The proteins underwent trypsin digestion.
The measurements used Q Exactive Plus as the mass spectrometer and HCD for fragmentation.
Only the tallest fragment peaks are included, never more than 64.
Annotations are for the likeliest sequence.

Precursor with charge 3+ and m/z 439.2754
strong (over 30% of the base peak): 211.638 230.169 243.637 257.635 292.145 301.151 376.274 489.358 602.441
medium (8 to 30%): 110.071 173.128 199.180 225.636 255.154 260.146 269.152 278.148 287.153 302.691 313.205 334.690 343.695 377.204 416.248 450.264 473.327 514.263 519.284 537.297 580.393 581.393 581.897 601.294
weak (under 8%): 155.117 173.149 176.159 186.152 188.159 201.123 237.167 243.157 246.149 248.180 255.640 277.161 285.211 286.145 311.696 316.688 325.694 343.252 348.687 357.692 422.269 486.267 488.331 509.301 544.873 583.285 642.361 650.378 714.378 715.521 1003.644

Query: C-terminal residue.
Lysine (K).

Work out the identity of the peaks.
376.274 y1, 489.358 y2, 602.441 y3, 715.521 y4, 377.204 b1, 514.263 b2, 257.635 b2^2, 601.294 b3, 301.151 b3^2, 714.378 b4, 357.692 b4^2, 450.264 b2-64, 537.297 b3-64, 583.285 b3-18, 292.145 b3-18^2, 650.378 b4-64, 348.687 b4-18^2, 486.267 a2, 173.128 internal SL-28, 201.123 internal SL, 110.071 imm. H, 230.169 whole tag

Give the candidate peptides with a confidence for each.
[TMT6plex]-M[Oxidation]HSLLIK[TMT6plex]
Posterior probability: 99%

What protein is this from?
Coatomer subunit alpha (Copa, Q8CIE6), residues 432 to 438.

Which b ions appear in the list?
b1, b2, b3 and b4.

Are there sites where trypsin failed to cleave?
Zero missed sites.

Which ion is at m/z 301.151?
m/z 301.151: b3^2, the first 3 residues (MHS), charge 2+.